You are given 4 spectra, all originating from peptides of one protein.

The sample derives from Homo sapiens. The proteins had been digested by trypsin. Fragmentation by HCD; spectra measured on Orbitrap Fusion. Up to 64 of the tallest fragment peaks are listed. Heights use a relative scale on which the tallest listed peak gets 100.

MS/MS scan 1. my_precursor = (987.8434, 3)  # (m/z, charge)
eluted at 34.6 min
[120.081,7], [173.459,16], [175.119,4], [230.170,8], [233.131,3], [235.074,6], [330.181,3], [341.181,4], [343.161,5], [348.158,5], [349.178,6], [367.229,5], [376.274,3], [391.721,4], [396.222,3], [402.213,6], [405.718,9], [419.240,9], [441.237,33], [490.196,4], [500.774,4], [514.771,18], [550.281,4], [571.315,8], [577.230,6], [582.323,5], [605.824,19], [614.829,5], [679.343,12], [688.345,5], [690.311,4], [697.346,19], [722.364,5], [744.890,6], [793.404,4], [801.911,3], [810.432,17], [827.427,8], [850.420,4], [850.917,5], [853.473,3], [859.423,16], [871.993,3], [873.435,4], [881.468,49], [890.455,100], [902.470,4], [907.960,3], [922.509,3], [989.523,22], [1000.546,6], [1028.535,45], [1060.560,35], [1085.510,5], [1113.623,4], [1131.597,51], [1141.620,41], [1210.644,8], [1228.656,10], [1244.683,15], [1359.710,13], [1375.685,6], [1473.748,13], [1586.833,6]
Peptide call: (+229.16)-HSQDLAFLSM(+15.99)LNDIAAVPATAMPFR (confident, 99%)
Fragment matches: 175.119 y1 +R, 419.240 y3 +PF, 550.281 y4 +M, 722.364 y6 +TA, 793.404 y7 +A, 890.455 y8 +P, 989.523 y9 +V, 1060.560 y10 +A, 1131.597 y11 +A, 1244.683 y12 +I, 1359.710 y13 +D, 1473.748 y14 +N, 1586.833 y15 +L, 367.229 b1 +(+229.16)-H, 582.323 b3 +SQ, 697.346 b4 +D, 349.178 b4++, 810.432 b5 +L, 405.718 b5++, 881.468 b6 +A, 441.237 b6++, 1028.535 b7 +F, 514.771 b7++, 1141.620 b8 +L, 571.315 b8++, 1228.656 b9 +S, 614.829 b9++, 1375.685 b10 +M(+15.99), 688.345 b10++, 744.890 b11++ +L, 801.911 b12++ +N, 859.423 b13++ +D, 402.213 y3-NH3, 873.435 y8-NH3, 679.343 b4-H2O, 1210.644 b9-H2O, 605.824 b9-H2O++, 850.420 b13-H2O++, 850.917 b13-NH3++, 853.473 a6, 1000.546 a7, 1113.623 a8, 235.074 internal SM(+15.99), 341.181 internal PATA, 343.161 internal LND, 348.158 internal LSM(+15.99), 490.196 internal M(+15.99)LND, 120.081 Imm-F, 230.170 intact tag

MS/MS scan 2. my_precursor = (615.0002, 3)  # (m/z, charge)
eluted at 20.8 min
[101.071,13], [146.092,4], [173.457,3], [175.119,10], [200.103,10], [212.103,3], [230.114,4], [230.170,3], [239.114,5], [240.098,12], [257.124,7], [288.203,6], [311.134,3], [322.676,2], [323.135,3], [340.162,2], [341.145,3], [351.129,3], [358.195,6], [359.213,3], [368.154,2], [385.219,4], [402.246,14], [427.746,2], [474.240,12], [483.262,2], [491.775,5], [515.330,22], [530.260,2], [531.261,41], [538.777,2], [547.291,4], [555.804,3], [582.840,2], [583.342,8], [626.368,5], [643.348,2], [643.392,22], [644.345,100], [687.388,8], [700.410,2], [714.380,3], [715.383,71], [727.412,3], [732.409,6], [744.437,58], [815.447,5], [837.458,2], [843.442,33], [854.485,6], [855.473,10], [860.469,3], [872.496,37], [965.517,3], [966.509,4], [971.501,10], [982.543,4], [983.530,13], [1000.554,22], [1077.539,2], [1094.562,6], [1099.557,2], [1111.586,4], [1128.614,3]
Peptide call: (+229.16)-EDGLAQQQTQLNLR (confident, 99%)
Fragment matches: 175.119 y1 +R, 288.203 y2 +L, 402.246 y3 +N, 515.330 y4 +L, 643.392 y5 +Q, 744.437 y6 +T, 872.496 y7 +Q, 1000.554 y8 +Q, 1128.614 y9 +Q, 359.213 b1 +(+229.16)-E, 474.240 b2 +D, 531.261 b3 +G, 644.345 b4 +L, 715.383 b5 +A, 843.442 b6 +Q, 971.501 b7 +Q, 1099.557 b8 +Q, 385.219 y3-NH3, 626.368 y5-NH3, 727.412 y6-NH3, 854.485 y7-H2O, 855.473 y7-NH3, 427.746 y7-H2O++, 982.543 y8-H2O, 983.530 y8-NH3, 491.775 y8-H2O++, 1111.586 y9-NH3, 555.804 y9-H2O++, 687.388 a5, 815.447 a6, 200.103 internal AQ, 212.103 internal QT-H2O, 230.114 internal QT, 257.124 internal QQ, 101.071 Imm-Q, 230.170 intact tag

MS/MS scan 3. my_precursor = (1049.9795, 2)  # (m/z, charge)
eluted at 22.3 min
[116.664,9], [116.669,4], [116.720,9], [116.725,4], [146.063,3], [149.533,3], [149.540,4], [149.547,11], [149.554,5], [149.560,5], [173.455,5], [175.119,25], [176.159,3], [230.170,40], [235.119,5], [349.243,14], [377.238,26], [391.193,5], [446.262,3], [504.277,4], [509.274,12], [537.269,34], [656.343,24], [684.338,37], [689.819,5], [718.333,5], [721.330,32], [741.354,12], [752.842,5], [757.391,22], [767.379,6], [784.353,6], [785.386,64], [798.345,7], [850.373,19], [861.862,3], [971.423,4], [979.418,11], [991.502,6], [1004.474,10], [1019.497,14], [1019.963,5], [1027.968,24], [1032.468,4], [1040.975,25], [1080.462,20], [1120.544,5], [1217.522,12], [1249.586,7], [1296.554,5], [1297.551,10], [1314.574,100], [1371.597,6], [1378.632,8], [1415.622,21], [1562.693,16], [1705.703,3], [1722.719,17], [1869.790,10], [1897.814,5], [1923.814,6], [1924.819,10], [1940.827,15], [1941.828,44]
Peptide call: (+229.16)-FC(+57.02)FTPHTEEGC(+57.02)LSER (confident, 99%)
Fragment matches: 175.119 y1 +R, 391.193 y3 +SE, 504.277 y4 +L, 721.330 y6 +GC(+57.02), 850.373 y7 +E, 979.418 y8 +E, 1080.462 y9 +T, 1217.522 y10 +H, 1314.574 y11 +P, 1415.622 y12 +T, 1562.693 y13 +F, 1722.719 y14 +C(+57.02), 861.862 y14++, 377.238 b1 +(+229.16)-F, 537.269 b2 +C(+57.02), 684.338 b3 +F, 785.386 b4 +T, 1019.497 b6 +PH, 1120.544 b7 +T, 1249.586 b8 +E, 1378.632 b9 +E, 689.819 b9++, 718.333 b10++ +G, 798.345 b11++ +C(+57.02), 1296.554 y11-H2O, 1297.551 y11-NH3, 1705.703 y14-NH3, 767.379 b4-H2O, 349.243 a1, 509.274 a2, 656.343 a3, 757.391 a4, 991.502 a6, 1040.975 precursor-H2O++, 235.119 internal PH, 230.170 intact tag

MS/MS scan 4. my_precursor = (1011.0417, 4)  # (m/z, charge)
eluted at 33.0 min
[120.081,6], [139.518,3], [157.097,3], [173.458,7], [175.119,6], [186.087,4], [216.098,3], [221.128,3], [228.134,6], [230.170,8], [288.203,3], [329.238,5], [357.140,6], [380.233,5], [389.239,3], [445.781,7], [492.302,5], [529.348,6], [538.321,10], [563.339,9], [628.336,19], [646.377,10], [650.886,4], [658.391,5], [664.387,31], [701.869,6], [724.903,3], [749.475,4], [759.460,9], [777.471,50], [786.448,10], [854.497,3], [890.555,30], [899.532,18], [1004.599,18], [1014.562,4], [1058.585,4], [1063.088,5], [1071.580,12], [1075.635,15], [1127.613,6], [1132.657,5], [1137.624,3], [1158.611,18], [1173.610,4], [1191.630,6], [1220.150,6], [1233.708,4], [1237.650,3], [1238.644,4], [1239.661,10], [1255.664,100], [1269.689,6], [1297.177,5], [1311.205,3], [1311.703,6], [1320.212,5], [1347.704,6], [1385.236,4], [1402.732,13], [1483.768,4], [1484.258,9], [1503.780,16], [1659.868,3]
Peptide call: (+229.16)-VYATILNAGTNTDGFK(+229.16)EQGVTFPSGDIQEQLIR (confident, 99%)
Fragment matches: 175.119 y1 +R, 288.203 y2 +I, 529.348 y4 +QL, 658.391 y5 +E, 786.448 y6 +Q, 899.532 y7 +I, 1014.562 y8 +D, 1071.580 y9 +G, 1158.611 y10 +S, 1255.664 y11 +P, 628.336 y11++, 1402.732 y12 +F, 701.869 y12++, 1503.780 y13 +T, 1659.868 y15 +GV, 1137.624 y18++ +K(+229.16)EQ, 1239.661 y20++ +GF, 1297.177 y21++ +D, 1347.704 y22++ +T, 1483.768 y25++ +GTN, 329.238 b1 +(+229.16)-V, 492.302 b2 +Y, 563.339 b3 +A, 664.387 b4 +T, 777.471 b5 +I, 890.555 b6 +L, 1004.599 b7 +N, 1075.635 b8 +A, 1132.657 b9 +G, 1233.708 b10 +T, 1063.088 b16++, 1127.613 b17++ +E, 1191.630 b18++ +Q, 1220.150 b19++ +G, 1269.689 b20++ +V, 1320.212 b21++ +T, 1237.650 y11-H2O, 1238.644 y11-NH3, 646.377 b4-H2O, 759.460 b5-H2O, 1311.205 b21-H2O++, 1311.703 b21-NH3++, 1385.236 b22-NH3++, 749.475 a5, 157.097 internal GV, 186.087 internal NA, 216.098 internal TN, 228.134 internal LN, 357.140 internal PSGD, 120.081 Imm-F, 230.170 intact tag, 1484.258 y25++ isotope

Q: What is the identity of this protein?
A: Fatty acid synthase (FASN, P49327).